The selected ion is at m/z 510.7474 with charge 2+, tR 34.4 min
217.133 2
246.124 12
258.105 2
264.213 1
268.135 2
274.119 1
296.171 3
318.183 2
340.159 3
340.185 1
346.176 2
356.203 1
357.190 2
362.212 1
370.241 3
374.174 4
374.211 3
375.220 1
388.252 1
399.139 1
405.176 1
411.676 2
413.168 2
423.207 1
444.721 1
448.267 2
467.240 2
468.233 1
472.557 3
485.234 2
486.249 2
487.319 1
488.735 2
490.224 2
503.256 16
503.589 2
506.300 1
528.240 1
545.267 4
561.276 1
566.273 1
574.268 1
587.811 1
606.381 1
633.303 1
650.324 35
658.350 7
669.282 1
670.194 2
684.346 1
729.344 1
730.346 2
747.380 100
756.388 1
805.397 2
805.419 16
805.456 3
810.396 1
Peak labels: y3+ (374.211); y4+ (503.256); y5+ (650.324); y6+ (747.380); y7++ (467.240); b2+ (274.119); y3-H2O+ (356.203); y3-NH3+ (357.190); y5-NH3+ (633.303); y6-NH3+ (730.346); a2+ (246.124); PFE internal (374.174); FEQ internal (405.176)
Assignment: SWPFEQAR
P(correct): 99%
Molecular formula: C47H65N13O13
Theoretical neutral mass: 1019.4825 Da
Mass error: -2.2 ppm
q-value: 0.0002
Protein match: Lysine--tRNA ligase (lysS, B8GXH3)
Location: 14-21
Species: Caulobacter vibrioides
Order not shown by the fragments: Q6-R8

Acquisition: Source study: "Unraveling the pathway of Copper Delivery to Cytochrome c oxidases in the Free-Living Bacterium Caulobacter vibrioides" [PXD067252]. The sample under study is from Caulobacter vibrioides NA1000. Sample details: strain: NA1000; material: whole cells. The peptides result from digestion with trypsin. Source instrument: timsTOF Pro.